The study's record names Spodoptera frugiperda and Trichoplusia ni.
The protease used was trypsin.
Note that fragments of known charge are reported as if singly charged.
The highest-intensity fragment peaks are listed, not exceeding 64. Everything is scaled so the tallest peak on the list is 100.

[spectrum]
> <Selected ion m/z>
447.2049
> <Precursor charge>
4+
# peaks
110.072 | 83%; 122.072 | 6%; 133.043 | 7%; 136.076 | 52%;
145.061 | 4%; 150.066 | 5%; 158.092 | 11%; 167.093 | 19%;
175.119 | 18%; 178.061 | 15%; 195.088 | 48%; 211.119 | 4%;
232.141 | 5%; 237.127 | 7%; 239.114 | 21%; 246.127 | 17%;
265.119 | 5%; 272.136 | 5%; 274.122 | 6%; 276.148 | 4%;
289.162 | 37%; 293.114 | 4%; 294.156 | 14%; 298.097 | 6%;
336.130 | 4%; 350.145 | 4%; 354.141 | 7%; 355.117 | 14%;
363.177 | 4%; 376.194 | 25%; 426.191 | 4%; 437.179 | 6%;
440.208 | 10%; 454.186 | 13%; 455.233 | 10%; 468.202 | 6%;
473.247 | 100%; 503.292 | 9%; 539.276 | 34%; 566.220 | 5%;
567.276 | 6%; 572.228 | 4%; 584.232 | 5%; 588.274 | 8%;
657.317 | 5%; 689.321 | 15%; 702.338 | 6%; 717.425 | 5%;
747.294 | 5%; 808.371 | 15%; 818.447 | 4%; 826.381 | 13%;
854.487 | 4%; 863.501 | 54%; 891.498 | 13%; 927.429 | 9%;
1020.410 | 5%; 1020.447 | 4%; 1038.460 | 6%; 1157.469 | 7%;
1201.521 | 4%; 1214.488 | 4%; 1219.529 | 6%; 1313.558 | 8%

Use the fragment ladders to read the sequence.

The precursor has m/z 447.2049 and charge 4+, which gives a neutral mass of 1784.790 Da.

We read the y series from the C-terminus, starting from water plus a proton (19.018):
y1 175.119: +156.101 = R
y2 232.141: +57.022 = G
y3 289.162: +57.021 = G
y4 376.194: +87.032 = S
y5 473.247: +97.053 = P
y6 588.274: +115.027 = D
y7 689.321: +101.047 = T
y8 826.381: +137.060 = H
y9 927.429: +101.048 = T
y11 1219.529: +292.100 = a gap that fits E + Y (order open)
Mass difference, last y ion to MH+: 566.27 = a stretch of undetermined residues

With a proton (1.007) as the starting point, the b ladder from the N-terminus reads:
b ion 294.156: +293.149 = a gap that fits H + R (order open)
b ion 454.186: +160.030 = C(+57.02)
b ion 567.276: +113.090 = L/I
b ion 1313.558: +746.282 = a stretch of undetermined residues

These steps get as far as {293.149}C[Carbamidomethyl]L{292.100}THTDPSGGR, leaving the gaps open. Read L as L or I.

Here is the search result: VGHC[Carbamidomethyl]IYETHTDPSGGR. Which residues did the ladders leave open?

293.149 = VGH (calculated 293.149)
292.100 = YE (calculated 292.106)
Whole peptide: calculated 1784.790 Da, measured 1784.790.

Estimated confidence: 99%
Ions assigned:
110.072 imm. H
133.043 imm. C(cam)
136.076 imm. Y
145.061 internal SG
158.092 y1-NH3
167.093 internal GH-CO
175.119 y1
195.088 internal GH
211.119 internal TH-CO
232.141 y2
237.127 y5++
239.114 internal TH
246.127 internal C[Carbamidomethyl]I-CO
265.119 internal YE-CO
272.136 y3-NH3
274.122 internal C[Carbamidomethyl]I
276.148 b3-H2O
289.162 y3
293.114 internal YE
294.156 b3
298.097 internal HC[Carbamidomethyl]
336.130 internal HTD-H2O
354.141 internal HTD
355.117 internal GHC[Carbamidomethyl]
376.194 y4
426.191 a4
454.186 b4
455.233 y5-H2O
468.202 internal GHC[Carbamidomethyl]I
473.247 y5
539.276 a5
567.276 b5
588.274 y6
689.321 y7
808.371 y8-H2O
826.381 y8
927.429 y9
1038.460 y10-H2O
1201.521 y11-H2O
1219.529 y11
1313.558 b11